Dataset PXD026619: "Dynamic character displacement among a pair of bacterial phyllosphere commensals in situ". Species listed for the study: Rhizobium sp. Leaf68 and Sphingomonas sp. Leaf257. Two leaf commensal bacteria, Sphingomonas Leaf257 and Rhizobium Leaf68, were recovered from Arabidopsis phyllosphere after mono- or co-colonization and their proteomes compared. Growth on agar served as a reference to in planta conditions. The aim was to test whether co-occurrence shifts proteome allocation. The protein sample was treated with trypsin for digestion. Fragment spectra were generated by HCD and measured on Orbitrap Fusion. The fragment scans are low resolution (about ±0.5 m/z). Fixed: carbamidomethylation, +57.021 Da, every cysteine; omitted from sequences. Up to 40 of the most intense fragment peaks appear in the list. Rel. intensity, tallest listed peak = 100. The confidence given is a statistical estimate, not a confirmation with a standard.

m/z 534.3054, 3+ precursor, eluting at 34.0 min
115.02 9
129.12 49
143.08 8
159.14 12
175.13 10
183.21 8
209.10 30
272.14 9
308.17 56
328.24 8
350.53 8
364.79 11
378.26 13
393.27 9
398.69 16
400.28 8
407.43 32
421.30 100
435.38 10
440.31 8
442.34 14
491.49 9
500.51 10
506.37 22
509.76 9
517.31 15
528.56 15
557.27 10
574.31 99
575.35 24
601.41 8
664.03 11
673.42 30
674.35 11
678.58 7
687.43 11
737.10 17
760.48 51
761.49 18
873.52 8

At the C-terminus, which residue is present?
R, arginine.

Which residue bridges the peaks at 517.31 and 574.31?
The gap comes to 57.00. The residue that fits is glycine (G), residue mass 57.02.

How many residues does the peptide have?
Peptide length = 15 residues.

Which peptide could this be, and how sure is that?
KVGDKEALSVGTQIR
Est. probability: 0.99

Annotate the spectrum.
143.08 [b3^2], 175.13 [y1], 328.24 [y6-H2O^2], 364.79 [b7^2], 400.28 [b4], 421.30 [b8^2], 517.31 [y4], 557.27 [y5-NH3], 574.31 [y5], 575.35 [y5 13C], 601.41 [y11^2], 673.42 [y6], 674.35 [y6 13C], 678.58 [y13-H2O^2], 687.43 [y13^2], 737.10 [y14^2], 760.48 [y7], 761.49 [y7 13C], 873.52 [y8]

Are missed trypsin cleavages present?
n = 2; after K1 and K5.

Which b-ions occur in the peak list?
b3, b4, b7 and b8.